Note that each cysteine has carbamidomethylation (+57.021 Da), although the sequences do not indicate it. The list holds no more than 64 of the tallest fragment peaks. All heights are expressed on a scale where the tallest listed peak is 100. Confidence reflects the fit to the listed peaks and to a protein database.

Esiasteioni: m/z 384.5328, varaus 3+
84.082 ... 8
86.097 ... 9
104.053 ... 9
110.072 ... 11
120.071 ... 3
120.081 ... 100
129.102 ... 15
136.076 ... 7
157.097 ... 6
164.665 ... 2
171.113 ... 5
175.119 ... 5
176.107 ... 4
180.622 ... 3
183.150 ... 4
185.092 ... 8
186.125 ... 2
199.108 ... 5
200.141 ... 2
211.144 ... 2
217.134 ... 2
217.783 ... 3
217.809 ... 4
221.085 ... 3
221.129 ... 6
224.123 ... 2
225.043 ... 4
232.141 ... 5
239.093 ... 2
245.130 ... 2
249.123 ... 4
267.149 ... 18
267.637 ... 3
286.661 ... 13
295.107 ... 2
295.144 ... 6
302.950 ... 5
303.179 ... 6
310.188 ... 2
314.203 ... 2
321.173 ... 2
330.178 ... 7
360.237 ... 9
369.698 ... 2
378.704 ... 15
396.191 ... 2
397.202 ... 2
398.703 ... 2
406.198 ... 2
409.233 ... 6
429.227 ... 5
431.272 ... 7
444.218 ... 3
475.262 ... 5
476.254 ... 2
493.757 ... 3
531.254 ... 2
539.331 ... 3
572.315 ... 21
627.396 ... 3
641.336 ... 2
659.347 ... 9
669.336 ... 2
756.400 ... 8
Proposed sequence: FFTPSPDGRK
Reliability: 0.99
Not ruled out: nothing close
PTMs: none
Error: -0.5 ppm
Share of listed intensity explained: 67%
Bonds covered: 6 of 9
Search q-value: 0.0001
Precursor neutral mass: 1150.577 Da
Residues whose order the peaks leave open: G8-K10
Annotation:
84.082 ... 8 "immonium K-NH3"
86.097 ... 9 "unknown"
104.053 ... 9 "unknown"
110.072 ... 11 "unknown"
120.071 ... 3 "unknown"
120.081 ... 100 "immonium F"
129.102 ... 15 "y1-H2O"
136.076 ... 7 "unknown"
157.097 ... 6 "internal PS-CO"
164.665 ... 2 "unknown"
171.113 ... 5 "internal TP-CO"
175.119 ... 5 "unknown"
176.107 ... 4 "unknown"
180.622 ... 3 "y3++"
183.150 ... 4 "unknown"
185.092 ... 8 "internal PS"
186.125 ... 2 "unknown"
199.108 ... 5 "internal TP"
200.141 ... 2 "unknown"
211.144 ... 2 "unknown"
217.134 ... 2 "unknown"
217.783 ... 3 "unknown"
217.809 ... 4 "unknown"
221.085 ... 3 "unknown"
221.129 ... 6 "internal FT-CO"
224.123 ... 2 "unknown"
225.043 ... 4 "unknown"
232.141 ... 5 "unknown"
239.093 ... 2 "unknown"
245.130 ... 2 "unknown"
249.123 ... 4 "internal FT"
267.149 ... 18 "a2"
267.637 ... 3 "unknown"
286.661 ... 13 "y5++"
295.107 ... 2 "unknown"
295.144 ... 6 "b2"
302.950 ... 5 "unknown"
303.179 ... 6 "unknown"
310.188 ... 2 "unknown"
314.203 ... 2 "unknown"
321.173 ... 2 "y6-H2O++"
330.178 ... 7 "y6++"
360.237 ... 9 "y3"
369.698 ... 2 "y7-H2O++"
378.704 ... 15 "y7++"
396.191 ... 2 "b3"
397.202 ... 2 "unknown"
398.703 ... 2 "unknown"
406.198 ... 2 "unknown"
409.233 ... 6 "unknown"
429.227 ... 5 "y8++"
431.272 ... 7 "unknown"
444.218 ... 3 "unknown"
475.262 ... 5 "y4"
476.254 ... 2 "unknown"
493.757 ... 3 "y9-H2O++"
531.254 ... 2 "unknown"
539.331 ... 3 "unknown"
572.315 ... 21 "y5"
627.396 ... 3 "unknown"
641.336 ... 2 "y6-H2O"
659.347 ... 9 "y6"
669.336 ... 2 "unknown"
756.400 ... 8 "y7"

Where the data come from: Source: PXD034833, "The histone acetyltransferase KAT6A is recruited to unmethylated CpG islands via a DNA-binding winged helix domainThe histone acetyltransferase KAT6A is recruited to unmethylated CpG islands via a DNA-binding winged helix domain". Organism of origin: Homo sapiens. Cleaved with trypsin. The fragmentation method was HCD, and the measurements were made on Q Exactive HF.